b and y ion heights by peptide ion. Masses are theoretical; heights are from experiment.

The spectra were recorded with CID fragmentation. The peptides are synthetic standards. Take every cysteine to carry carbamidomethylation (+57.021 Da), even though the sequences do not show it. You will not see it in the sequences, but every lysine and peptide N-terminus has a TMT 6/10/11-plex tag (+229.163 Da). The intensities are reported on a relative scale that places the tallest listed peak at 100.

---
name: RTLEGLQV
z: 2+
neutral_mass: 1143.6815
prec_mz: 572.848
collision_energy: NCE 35
mz: [246.145,365.226,386.271,393.737,450.279,487.319,514.309,545.293,600.403,729.446,786.467,899.551,1027.610]
height: [2,29,3,6,19,2,100,2,2,7,4,19,3]
ann: ["y2","b4 2+","b1","b5 2+","b6 2+","b2","b7 2+","y5","b3","b4","b5","b6","b7"]

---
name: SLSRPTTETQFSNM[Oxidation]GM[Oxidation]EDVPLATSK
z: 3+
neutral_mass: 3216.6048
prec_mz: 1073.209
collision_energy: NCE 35
mz: [463.308,564.355,635.393,673.419,739.396,839.934,845.529,913.451,944.598,1059.625,1101.610,1123.530,1137.514,1174.053,1187.049,1188.667,1327.636,1330.716,1477.785]
height: [10,10,15,5,5,5,100,5,50,10,5,10,70,5,45,15,5,5,10]
ann: ["y2","y3","y4","b4","b11 2+","b13 2+","y6","b14 2+","y7","y8","b8","y18 2+","b18 2+","y19 2+","b19 2+","y9","b22 2+","b10","b11"]

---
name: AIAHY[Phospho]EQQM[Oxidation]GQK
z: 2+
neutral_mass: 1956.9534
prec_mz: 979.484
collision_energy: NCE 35
mz: [301.207,376.276,414.291,485.328,497.733,504.334,561.356,622.387,625.792,668.794,699.310,708.391,737.323,772.842,791.850,829.384,836.450,865.417,964.508,994.460,1093.551,1122.518,1250.577,1336.581,1397.612,1454.634,1473.640,1544.677,1582.692,1657.761]
height: [34,56,100,91,1,13,49,46,5,2,4,21,15,20,3,25,25,47,27,29,17,27,21,15,7,5,16,17,8,2]
ann: ["b1","y1","b2","b3","b6 2+","y2","y3","b4","b8 2+","y8 2+","b9 2+","y4","y9 2+","y10 2+","b11 2+","y11 2+","y5","b5","y6","b6","y7","b7","b8","y8","b9","b10","y9","y10","b11","y11"]

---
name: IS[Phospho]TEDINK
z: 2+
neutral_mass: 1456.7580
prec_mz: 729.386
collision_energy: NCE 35
mz: [343.254,359.718,376.276,474.764,490.319,510.253,603.403,611.300,718.430,740.343,847.472,855.370,948.520,968.454,1082.497,1115.518]
height: [20,1,18,3,28,7,100,4,18,7,17,34,53,13,7,8]
ann: ["b1","y4 2+","y1","y6 2+","y2","b2","y3","b3","y4","b4","y5","b5","y6","b6","b7","y7"]

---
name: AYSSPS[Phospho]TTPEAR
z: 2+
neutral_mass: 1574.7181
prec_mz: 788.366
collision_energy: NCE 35
mz: [246.156,301.207,375.199,421.176,464.271,472.251,513.219,551.303,556.735,573.299,638.335,674.347,735.387,841.345,902.386,938.398,1003.434,1025.430,1104.481,1112.462,1201.534,1275.525,1330.577,1401.614]
height: [36,14,2,1,25,100,5,24,3,31,94,79,23,35,3,29,5,7,19,6,3,8,22,14]
ann: ["y2","b1","y3","y7 2+","b2","y4","y9 2+","b3","y10 2+","y5","b4","y6","b5","y7","b6","y8","b7","y9","b8","y10","b9","y11","b10","b11"]

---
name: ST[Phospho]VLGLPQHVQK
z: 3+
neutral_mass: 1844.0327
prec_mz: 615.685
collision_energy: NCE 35
mz: [317.202,370.734,376.276,434.764,483.290,498.216,504.334,539.832,568.343,597.285,603.403,621.826,624.885,671.360,674.419,710.369,735.389,740.462,764.926,767.390,868.520,880.474,965.573,1078.657,1105.586]
height: [2,31,25,2,100,17,95,12,32,57,60,36,17,49,96,13,11,21,3,14,2,58,9,1,15]
ann: ["b1","y4 2+","y1","y5 2+","y6 2+","b2","y2","y7 2+","y8 2+","b3","y3","b9 2+","y9 2+","b10 2+","y10 2+","b4","b11 2+","y4","y11 2+","b5","y5","b6","y6","y7","b8"]

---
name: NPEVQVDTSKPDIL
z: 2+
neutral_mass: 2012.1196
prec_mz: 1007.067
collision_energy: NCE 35
mz: [344.213,441.266,457.266,570.308,669.377,778.938,797.435,814.524,827.464,835.464,884.978,896.504,901.556,941.520,1011.531,1112.578,1117.630,1199.611,1216.699,1344.757,1443.826,1556.868,1669.921]
height: [9,1,1,9,9,40,10,5,2,1,100,6,4,24,4,2,8,3,7,4,3,2,7]
ann: ["b1","b2","y4","b3","b4","b10 2+","b5","y5","b11 2+","y13 2+","b12 2+","b6","y6","b13 2+","b7","b8","y8","b9","y9","y10","y11","b10","y13"]

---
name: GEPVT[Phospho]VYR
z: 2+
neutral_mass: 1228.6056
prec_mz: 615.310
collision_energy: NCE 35
mz: [175.119,287.192,338.182,359.170,416.234,437.251,472.218,513.287,717.333,793.369,814.386,892.438,943.428,1055.501]
height: [6,5,31,1,73,100,5,9,17,4,34,5,2,16]
ann: ["y1","b1","y2","y5 2+","b2","y3","y7 2+","b3","y5","b5","y6","b6","y7","b7"]

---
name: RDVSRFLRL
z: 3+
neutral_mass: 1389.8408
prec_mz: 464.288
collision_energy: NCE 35
mz: [251.153,344.203,386.271,401.287,445.782,495.788,501.298,503.296,548.355,552.330,600.367,630.380]
height: [4,4,6,6,100,2,31,10,6,6,2,2]
ann: ["b2 2+","b4 2+","b1","y3","y7 2+","b6 2+","b2","y8 2+","y4","b7 2+","b3","b8 2+"]

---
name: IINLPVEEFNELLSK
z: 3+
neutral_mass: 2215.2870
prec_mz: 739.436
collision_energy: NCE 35
mz: [343.254,376.276,456.338,463.308,540.319,570.381,576.392,604.840,669.361,683.465,689.476,718.895,818.518,879.586,880.985,932.561,1008.629,1137.672,1284.740]
height: [3,81,3,100,5,3,43,4,1,18,16,7,3,5,3,3,3,5,4]
ann: ["b1","y1","b2","y2","y7 2+","b3","y3","y8 2+","y9 2+","b4","y4","y10 2+","y5","b6","y13 2+","y6","b7","b8","b9"]

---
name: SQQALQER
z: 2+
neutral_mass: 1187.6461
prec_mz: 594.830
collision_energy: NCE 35
mz: [175.119,273.156,304.162,308.674,317.202,432.220,436.733,445.261,545.304,573.319,616.341,644.357,744.400,757.441,872.458,885.499,1014.542]
height: [18,4,5,4,17,13,3,22,100,74,25,68,23,80,21,55,68]
ann: ["y1","y4 2+","y2","y5 2+","b1","y3","y7 2+","b2","y4","b3","y5","b4","y6","b5","y7","b6","b7"]

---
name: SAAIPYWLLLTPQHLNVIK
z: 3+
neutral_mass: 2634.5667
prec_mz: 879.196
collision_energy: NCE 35
mz: [317.202,376.276,388.239,459.276,476.811,489.360,540.840,572.361,588.428,589.366,639.890,669.413,696.432,702.471,752.974,809.516,815.555,832.477,902.556,911.017,952.614,967.559,1018.556,1024.580,1032.614,1074.114,1080.673,1089.156,1124.675,1130.656,1131.640,1160.193,1177.725,1244.724,1278.773,1357.808,1391.857,1458.856,1504.941,1618.025,1683.967]
height: [5,25,4,17,14,23,2,69,10,57,24,2,8,43,8,3,33,41,1,10,11,27,22,16,18,12,7,2,4,20,20,5,100,17,24,12,9,19,3,1,2]
ann: ["b1","y1","b2","b3","y6 2+","y2","y7 2+","b4","y3","y8 2+","y9 2+","b5","y10 2+","y4","y11 2+","y12 2+","y5","b6","y13 2+","b14 2+","y6","b15 2+","b7","b16 2+","y15 2+","b17 2+","y7","y16 2+","y17 2+","b18 2+","b8","y18 2+","y8","b9","y9","b10","y10","b11","y11","y12","b13"]

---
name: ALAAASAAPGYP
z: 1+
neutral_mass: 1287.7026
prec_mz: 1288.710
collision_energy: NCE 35
mz: [414.291,485.328,556.366,627.403,714.435,785.472,856.509,1010.583,1173.646]
height: [3,7,10,14,14,24,100,5,51]
ann: ["b2","b3","b4","b5","b6","b7","b8","b10","b11"]